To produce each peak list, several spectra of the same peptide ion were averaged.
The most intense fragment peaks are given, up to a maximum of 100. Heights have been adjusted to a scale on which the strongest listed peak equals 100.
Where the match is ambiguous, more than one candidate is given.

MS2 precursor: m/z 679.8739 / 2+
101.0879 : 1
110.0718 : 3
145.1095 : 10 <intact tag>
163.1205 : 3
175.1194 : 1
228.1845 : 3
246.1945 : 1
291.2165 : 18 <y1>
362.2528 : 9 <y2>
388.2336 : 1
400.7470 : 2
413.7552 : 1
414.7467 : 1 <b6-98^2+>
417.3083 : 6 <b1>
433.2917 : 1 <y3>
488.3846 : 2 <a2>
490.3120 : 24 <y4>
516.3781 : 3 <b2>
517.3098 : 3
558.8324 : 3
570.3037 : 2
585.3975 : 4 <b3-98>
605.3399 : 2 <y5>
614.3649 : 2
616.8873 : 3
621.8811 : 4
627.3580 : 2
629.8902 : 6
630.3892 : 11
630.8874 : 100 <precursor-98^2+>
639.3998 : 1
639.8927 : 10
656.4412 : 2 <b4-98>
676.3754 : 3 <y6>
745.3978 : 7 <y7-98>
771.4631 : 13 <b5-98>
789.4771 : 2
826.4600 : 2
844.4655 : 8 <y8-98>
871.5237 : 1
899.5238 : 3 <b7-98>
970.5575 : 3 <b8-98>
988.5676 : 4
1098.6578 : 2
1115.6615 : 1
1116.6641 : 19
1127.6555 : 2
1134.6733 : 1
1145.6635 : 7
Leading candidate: [+144.1021]-K[+144.1021]VS[+79.9663]ADGAAK[+144.1021]
Certainty: very high, 99%
Other contenders: none found
Modifications: an iTRAQ 4-plex tag on the N-terminus, an iTRAQ 4-plex tag on K1, phosphorylation on S3 and an iTRAQ 4-plex tag on K9
Elemental formula: C47[13C]9H100N14[15N]3O19P
Theoretical neutral mass: 1357.7332 Da
Protein: Non-histone chromosomal protein HMG-14 (Hmgn1, P18608)
Residues: 5-13

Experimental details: In terms of species, the sample is from Mus musculus. Frag. method: HCD.